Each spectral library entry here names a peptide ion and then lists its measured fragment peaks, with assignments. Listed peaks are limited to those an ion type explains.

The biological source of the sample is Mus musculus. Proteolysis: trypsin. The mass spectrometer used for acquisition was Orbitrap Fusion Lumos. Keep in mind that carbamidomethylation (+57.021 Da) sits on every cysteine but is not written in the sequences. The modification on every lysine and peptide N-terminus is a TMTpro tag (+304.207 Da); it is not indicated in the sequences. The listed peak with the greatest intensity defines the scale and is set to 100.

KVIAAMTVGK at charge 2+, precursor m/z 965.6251
MZ 737.5198 INT 100 b1
MZ 508.3442 INT 67 y2
MZ 836.5895 INT 64 b2
MZ 949.6729 INT 57 b3
MZ 1020.7109 INT 52 b4
MZ 1091.7477 INT 46 b5
MZ 1222.7882 INT 31 b6
MZ 1323.8364 INT 30 b7
MZ 607.4135 INT 26 y3
MZ 451.3230 INT 25 y1
MZ 305.2156 INT 25 cleaved tag
MZ 981.5765 INT 24 y7
MZ 708.4583 INT 23 y4
MZ 910.5357 INT 21 y6
MZ 1094.6611 INT 19 y8
MZ 839.5020 INT 18 y5
MZ 709.5291 INT 18 a1
MZ 1193.7246 INT 15 y9
MZ 1422.9043 INT 15 b8
MZ 808.5977 INT 14 a2
MZ 921.6801 INT 14 a3
MZ 1404.9010 INT 12 b8-H2O
MZ 1305.8303 INT 10 b7-H2O
MZ 546.3788 INT 9 b5++
MZ 1063.7512 INT 7 a5
Assignment confidence: very strong

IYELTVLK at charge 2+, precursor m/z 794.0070
MZ 451.3226 INT 100 y1
MZ 305.2168 INT 91 cleaved tag
MZ 136.0764 INT 88 immonium Y
MZ 418.3007 INT 69 b1
MZ 710.4105 INT 47 b3
MZ 924.5448 INT 38 b5
MZ 564.4103 INT 36 y2
MZ 823.4920 INT 35 b4
MZ 390.3060 INT 31 a1
MZ 906.5261 INT 24 b5-H2O
MZ 1005.5948 INT 22 b6-H2O
MZ 581.3638 INT 20 b2
MZ 663.4767 INT 19 y3
MZ 1023.6238 INT 15 b6
MZ 764.5291 INT 13 y4
MZ 682.4011 INT 12 a3
MZ 1006.6449 INT 10 y6
MZ 102.0556 INT 9 immonium E
MZ 406.2023 INT 7 int. YEL
Assignment confidence: very strong

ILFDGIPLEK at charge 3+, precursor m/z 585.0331
MZ 580.3635 INT 100 y2
MZ 183.1499 INT 88 int. IP-CO
MZ 418.3005 INT 82 b1
MZ 850.5031 INT 82 b5
MZ 531.3850 INT 64 b2
MZ 693.4488 INT 56 y3
MZ 451.3213 INT 56 y1
MZ 790.5038 INT 48 y4
MZ 793.4793 INT 45 b4
MZ 390.3066 INT 35 a1
MZ 120.0811 INT 30 immonium F
MZ 211.1456 INT 27 int. IP
MZ 305.2168 INT 23 cleaved tag
MZ 102.0550 INT 19 immonium E
MZ 562.3565 INT 17 y2-H2O
MZ 678.4554 INT 15 b3
MZ 935.5966 INT 14 a6
MZ 395.7553 INT 14 y4++
MZ 263.1046 INT 10 int. FD
MZ 963.5900 INT 9 b6
MZ 503.3910 INT 5 a2
MZ 579.3582 INT 5 prec-NH3+++
MZ 822.5065 INT 4 a5
Assignment confidence: very strong

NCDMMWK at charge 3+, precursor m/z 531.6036
MZ 694.3170 INT 100 b3
MZ 451.3218 INT 63 y1
MZ 159.0922 INT 53 immonium W
MZ 104.0532 INT 48 immonium M
MZ 637.4016 INT 33 y2
MZ 825.3569 INT 26 b4
MZ 419.2582 INT 21 b1
MZ 305.2154 INT 19 cleaved tag
MZ 310.6902 INT 12 y2-NH3++
MZ 797.3649 INT 11 a4
MZ 579.2924 INT 7 b2
MZ 768.4447 INT 6 y3
MZ 808.3387 INT 3 b4-NH3
MZ 391.2686 INT 3 a1
Assignment confidence: very strong